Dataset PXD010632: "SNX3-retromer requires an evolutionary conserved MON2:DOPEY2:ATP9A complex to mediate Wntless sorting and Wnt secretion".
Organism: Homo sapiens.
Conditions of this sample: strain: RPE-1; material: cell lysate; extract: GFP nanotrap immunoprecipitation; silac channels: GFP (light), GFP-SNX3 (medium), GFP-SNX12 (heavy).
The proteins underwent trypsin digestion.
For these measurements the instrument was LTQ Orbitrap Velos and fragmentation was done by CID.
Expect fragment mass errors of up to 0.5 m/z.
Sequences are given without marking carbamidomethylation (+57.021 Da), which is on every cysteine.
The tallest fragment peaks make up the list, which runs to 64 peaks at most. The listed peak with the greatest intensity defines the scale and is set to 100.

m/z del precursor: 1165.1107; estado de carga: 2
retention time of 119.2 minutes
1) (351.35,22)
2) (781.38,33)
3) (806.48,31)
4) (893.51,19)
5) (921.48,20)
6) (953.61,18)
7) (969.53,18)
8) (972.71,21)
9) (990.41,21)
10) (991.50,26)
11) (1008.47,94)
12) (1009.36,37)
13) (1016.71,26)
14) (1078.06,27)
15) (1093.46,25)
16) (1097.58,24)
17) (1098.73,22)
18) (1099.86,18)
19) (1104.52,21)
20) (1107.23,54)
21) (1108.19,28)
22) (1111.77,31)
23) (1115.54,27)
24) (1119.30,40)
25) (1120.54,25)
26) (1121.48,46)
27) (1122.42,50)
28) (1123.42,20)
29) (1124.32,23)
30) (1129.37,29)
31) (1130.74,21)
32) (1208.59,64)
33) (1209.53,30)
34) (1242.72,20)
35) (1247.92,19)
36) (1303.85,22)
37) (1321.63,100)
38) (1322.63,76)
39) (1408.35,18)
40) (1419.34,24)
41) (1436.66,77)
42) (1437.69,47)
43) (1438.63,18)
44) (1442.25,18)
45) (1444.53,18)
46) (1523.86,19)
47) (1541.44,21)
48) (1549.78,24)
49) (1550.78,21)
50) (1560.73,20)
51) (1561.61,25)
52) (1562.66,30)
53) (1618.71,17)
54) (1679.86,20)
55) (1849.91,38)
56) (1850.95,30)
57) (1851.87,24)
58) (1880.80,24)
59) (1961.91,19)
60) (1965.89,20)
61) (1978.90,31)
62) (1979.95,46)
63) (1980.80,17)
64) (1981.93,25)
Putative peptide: DK[Label:13C(6)15N(2)]LDGNELDLSLSDLNEVPVK[Label:13C(6)15N(2)] (99%)
Mods: a heavy SILAC label on K2 and a heavy SILAC label on K21 | Formula: C87[13C]12H165N21[15N]4O38 | Theoretical neutral mass: 2328.2031 Da | Explained intensity: 51% | Backbone bonds with an ion: 9 of 20 | Protein: Leucine-rich repeat-containing protein 59 (LRRC59, Q96AG4) | Residues: 13-33 | Organism: Homo sapiens | Observed mass: 2328.207 Da
Assigned peaks: 351.35: y3 | 806.48: y7 | 893.51: b8 | 921.48: y8 | 990.41: b9-18 | 991.50: y9-17 or b9-17 | 1008.47: y9 | 1009.36: y9+i | 1093.46: a10 | 1104.52: y10-17 or b10-17 | 1121.48: y10 or b10 | 1208.59: y11 | 1209.53: y11+i | 1321.63: y12 | 1322.63: y12+i | 1436.66: y13 | 1437.69: y13+i | 1549.78: y14 | 1550.78: y14+i | 1618.71: b15-18 | 1849.91: y17 | 1850.95: y17+i | 1961.91: b18-17 | 1978.90: b18 | 1979.95: b18+i